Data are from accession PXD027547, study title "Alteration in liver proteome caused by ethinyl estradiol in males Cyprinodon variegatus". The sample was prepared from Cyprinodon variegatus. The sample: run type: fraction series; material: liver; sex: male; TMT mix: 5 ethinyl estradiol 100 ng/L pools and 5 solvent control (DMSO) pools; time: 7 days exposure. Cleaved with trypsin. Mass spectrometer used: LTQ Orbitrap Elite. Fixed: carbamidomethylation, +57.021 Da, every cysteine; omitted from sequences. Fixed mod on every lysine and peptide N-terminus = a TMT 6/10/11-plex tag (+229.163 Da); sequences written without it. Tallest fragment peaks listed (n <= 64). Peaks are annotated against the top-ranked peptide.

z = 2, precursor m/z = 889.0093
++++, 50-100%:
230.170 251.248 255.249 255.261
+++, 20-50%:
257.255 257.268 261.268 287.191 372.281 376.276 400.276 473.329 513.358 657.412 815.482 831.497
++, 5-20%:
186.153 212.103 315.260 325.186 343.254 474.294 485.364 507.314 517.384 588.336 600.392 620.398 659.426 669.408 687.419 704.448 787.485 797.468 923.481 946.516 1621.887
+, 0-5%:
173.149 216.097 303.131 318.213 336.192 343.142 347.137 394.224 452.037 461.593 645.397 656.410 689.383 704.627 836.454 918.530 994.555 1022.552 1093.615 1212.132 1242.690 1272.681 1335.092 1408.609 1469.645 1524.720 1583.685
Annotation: 230.17: tag ion, 287.19: b1, 303.13: SSQ internal, 325.19: PNL internal, 343.14: MPN internal, 347.14: SQM internal, 372.28: a2, 376.28: y1, 400.28: b2, 485.36: a3, 507.31: y2, 513.36: b3, 600.39: b4, 620.40: y3, 659.43: a5, 669.41: b5-H2O, 687.42: b5, 689.38: y10++, 787.49: a6, 797.47: b6-H2O, 815.48: b6, 831.50: y5, 918.53: a7, 946.52: b7
Likeliest peptide: GLLSSQMPNLMK
Conf.: confident
PTMs: only the fixed ones | Precursor error: -0.2 ppm | Bond coverage: 10 of 11 | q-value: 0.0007 | Protein's organism: Cyprinodon variegatus | Neutral mass: 1776.004 Da | Order not shown by the fragments: P8-N9